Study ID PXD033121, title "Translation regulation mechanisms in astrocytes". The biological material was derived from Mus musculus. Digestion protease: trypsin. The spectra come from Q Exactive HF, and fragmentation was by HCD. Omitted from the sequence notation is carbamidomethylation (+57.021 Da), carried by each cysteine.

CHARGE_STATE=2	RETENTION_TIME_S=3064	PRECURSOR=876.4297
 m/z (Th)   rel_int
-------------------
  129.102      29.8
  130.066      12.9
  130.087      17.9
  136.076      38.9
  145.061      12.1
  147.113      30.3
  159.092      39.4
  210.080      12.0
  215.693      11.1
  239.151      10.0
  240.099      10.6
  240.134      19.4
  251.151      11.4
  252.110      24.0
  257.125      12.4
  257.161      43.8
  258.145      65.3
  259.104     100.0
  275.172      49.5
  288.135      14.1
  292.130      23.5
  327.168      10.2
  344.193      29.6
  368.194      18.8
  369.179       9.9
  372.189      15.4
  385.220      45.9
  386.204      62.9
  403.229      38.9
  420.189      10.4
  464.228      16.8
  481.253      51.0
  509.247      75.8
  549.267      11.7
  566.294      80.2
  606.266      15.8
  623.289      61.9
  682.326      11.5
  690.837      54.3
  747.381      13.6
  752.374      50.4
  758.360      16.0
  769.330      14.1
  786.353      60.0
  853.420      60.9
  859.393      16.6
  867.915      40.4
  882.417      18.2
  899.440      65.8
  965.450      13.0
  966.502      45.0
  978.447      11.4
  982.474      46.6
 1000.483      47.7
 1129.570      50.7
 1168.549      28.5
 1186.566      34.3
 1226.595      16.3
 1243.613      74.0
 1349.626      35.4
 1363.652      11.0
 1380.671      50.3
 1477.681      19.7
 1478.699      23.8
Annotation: 129.102 (y1-H2O); 130.087 (y1-NH3); 136.076 (immonium Y); 145.061 (b2); 147.113 (y1); 159.092 (immonium W); 251.151 (int. IH); 252.110 (int. HN); 257.125 (int. QQ); 257.161 (y2-H2O); 258.145 (y2-NH3); 259.104 (b3); 275.172 (y2); 288.135 (int. TW); 292.130 (int. YQ); 344.193 (a4); 372.189 (b4); 385.220 (y3-H2O); 386.204 (y3-NH3); 403.229 (y3); 420.189 (int. YQQ); 481.253 (a5); 509.247 (b5); 549.267 (y4-NH3); 566.294 (y4); 606.266 (b6-NH3); 623.289 (b6); 682.326 (y10-NH3++); 690.837 (y10++); 747.381 (y11++); 752.374 (y5); 758.360 (a7); 769.330 (b7-NH3); 786.353 (b7); 853.420 (y6); 867.915 (precursor-NH3++); 882.417 (b8-NH3); 899.440 (b8); 966.502 (y7); 982.474 (b9-H2O); 1000.483 (b9); 1129.570 (y8); 1168.549 (b10-H2O); 1186.566 (b10); 1226.595 (y9-NH3); 1243.613 (y9); 1349.626 (b11); 1363.652 (y10-NH3); 1380.671 (y10); 1477.681 (b12)
Sequences that fit: {"SGNIHNYLTWYQQK": "confident, 99%"}
PTMs: none
Chemical formula: C80H114N22O23
Calculated monoisotopic mass: 1750.8427 Da
Precursor mass error: +1.2 ppm
Share of listed intensity explained: 91%
Cleavages seen: 12 of 13
Residues the ladder does not order: S1-G2